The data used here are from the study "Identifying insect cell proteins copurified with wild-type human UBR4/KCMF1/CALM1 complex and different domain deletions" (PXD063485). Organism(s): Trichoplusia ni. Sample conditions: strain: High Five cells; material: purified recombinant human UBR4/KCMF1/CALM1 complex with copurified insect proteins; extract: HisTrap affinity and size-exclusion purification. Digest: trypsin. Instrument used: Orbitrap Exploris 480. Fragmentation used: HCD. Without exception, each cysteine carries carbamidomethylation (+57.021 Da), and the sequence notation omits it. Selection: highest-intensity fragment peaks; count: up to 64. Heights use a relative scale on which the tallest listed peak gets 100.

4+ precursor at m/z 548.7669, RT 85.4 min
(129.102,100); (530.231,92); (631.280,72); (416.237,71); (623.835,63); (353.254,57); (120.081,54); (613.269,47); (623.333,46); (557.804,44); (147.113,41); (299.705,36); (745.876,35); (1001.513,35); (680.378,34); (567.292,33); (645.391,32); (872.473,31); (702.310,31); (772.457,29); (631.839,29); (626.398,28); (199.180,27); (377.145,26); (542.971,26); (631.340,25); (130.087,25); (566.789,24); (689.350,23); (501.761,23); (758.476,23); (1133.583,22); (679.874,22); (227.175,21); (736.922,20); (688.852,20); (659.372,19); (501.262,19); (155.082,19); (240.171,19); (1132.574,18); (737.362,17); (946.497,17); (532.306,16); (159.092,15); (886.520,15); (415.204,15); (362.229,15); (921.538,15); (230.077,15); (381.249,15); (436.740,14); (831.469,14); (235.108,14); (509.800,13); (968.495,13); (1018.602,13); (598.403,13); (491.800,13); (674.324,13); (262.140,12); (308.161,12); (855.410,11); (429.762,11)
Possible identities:
- [+43.0058]-ARSGDTANDFIEGLRHFDK, 0.85
Monoisotopic mass: 2191.0406 Da | Matched intensity: 47% | Backbone bonds with an ion: 11 of 18 | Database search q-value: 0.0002 | Protein match: Myosin-2 essential light chain isoform X1 (LOC113506308, A0A7E5WVS6) | Position in protein: 82-100 | Protein's organism: Trichoplusia ni | Order not shown by the fragments: A1-G4, G13-F17
Peak assignments:
| m/z | ion |
|---|---|
| 147.11 | y1 |
| 262.14 | y2 |
| 872.47 | y7 |
| 436.74 | y7^2 |
| 1001.51 | y8 |
| 501.26 | y8^2 |
| 557.80 | y9^2 |
| 631.34 | y10^2 |
| 688.85 | y11^2 |
| 745.88 | y12^2 |
| 415.20 | b4 |
| 530.23 | b5 |
| 631.28 | b6 |
| 702.31 | b7 |
| 129.10 | y1-H2O |
| 130.09 | y1-NH3 |
| 737.36 | y12-NH3^2 |
| 613.27 | b6-H2O |
| 674.32 | a7 |
| 377.15 | internal-NDF |
| 120.08 | immonium F |
| 501.76 | y8^2 13C |
| 631.84 | y10^2 13C |
| 689.35 | y11^2 13C |